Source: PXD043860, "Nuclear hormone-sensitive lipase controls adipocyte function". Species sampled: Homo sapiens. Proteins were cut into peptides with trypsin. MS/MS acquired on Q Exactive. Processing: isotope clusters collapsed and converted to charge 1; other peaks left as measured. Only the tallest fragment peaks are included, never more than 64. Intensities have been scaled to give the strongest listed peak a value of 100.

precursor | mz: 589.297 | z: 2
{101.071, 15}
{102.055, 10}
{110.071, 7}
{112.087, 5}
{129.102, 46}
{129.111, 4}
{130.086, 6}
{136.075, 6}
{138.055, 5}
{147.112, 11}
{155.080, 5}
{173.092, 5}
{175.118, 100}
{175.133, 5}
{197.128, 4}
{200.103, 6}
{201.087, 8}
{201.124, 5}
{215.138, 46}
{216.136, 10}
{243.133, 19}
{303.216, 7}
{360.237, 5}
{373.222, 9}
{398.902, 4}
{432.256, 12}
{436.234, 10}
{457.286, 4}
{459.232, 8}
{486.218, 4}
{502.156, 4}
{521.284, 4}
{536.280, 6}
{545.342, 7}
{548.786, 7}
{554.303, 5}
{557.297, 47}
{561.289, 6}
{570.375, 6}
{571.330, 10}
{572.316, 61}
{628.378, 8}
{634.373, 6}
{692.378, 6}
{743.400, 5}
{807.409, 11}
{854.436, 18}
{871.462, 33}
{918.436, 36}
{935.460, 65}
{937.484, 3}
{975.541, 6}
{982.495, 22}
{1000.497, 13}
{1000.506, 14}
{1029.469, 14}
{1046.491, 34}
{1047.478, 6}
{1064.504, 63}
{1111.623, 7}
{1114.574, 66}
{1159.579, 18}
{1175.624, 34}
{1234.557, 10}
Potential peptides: {"IEQDM[Oxidation]LEKR": 0.99}
PTMs: oxidation on M5; Elemental formula: C48H84N14O18S; Monoisotopic mass: 1176.5809 Da; Share of listed intensity explained: 53%; Cleavages seen: 8 of 8; Residues whose order the peaks leave open: none
Explained peaks:
{101.071, 15} <imm. Q>
{102.055, 10} <imm. E>
{110.071, 7} <none>
{112.087, 5} <imm. R-NH3>
{129.102, 46} <none>
{129.111, 4} <none>
{130.086, 6} <none>
{136.075, 6} <none>
{138.055, 5} <none>
{147.112, 11} <none>
{155.080, 5} <none>
{173.092, 5} <none>
{175.118, 100} <y1>
{175.133, 5} <none>
{197.128, 4} <none>
{200.103, 6} <none>
{201.087, 8} <none>
{201.124, 5} <none>
{215.138, 46} <a2>
{216.136, 10} <none>
{243.133, 19} <b2>
{303.216, 7} <y2>
{360.237, 5} <none>
{373.222, 9} <none>
{398.902, 4} <none>
{432.256, 12} <y3>
{436.234, 10} <none>
{457.286, 4} <none>
{459.232, 8} <y7-H2O²⁺>
{486.218, 4} <b4>
{502.156, 4} <none>
{521.284, 4} <none>
{536.280, 6} <none>
{545.342, 7} <y4>
{548.786, 7} <none>
{554.303, 5} <none>
{557.297, 47} <p-CH4SO²⁺>
{561.289, 6} <none>
{570.375, 6} <none>
{571.330, 10} <none>
{572.316, 61} <none>
{628.378, 8} <y5-CH4SO>
{634.373, 6} <none>
{692.378, 6} <y5>
{743.400, 5} <y6-CH4SO>
{807.409, 11} <y6>
{854.436, 18} <none>
{871.462, 33} <y7-CH4SO>
{918.436, 36} <y7-NH3>
{935.460, 65} <y7>
{937.484, 3} <none>
{975.541, 6} <none>
{982.495, 22} <none>
{1000.497, 13} <none>
{1000.506, 14} <y8-CH4SO>
{1029.469, 14} <none>
{1046.491, 34} <y8-H2O>
{1047.478, 6} <y8-NH3>
{1064.504, 63} <y8>
{1111.623, 7} <none>
{1114.574, 66} <none>
{1159.579, 18} <none>
{1175.624, 34} <none>
{1234.557, 10} <none>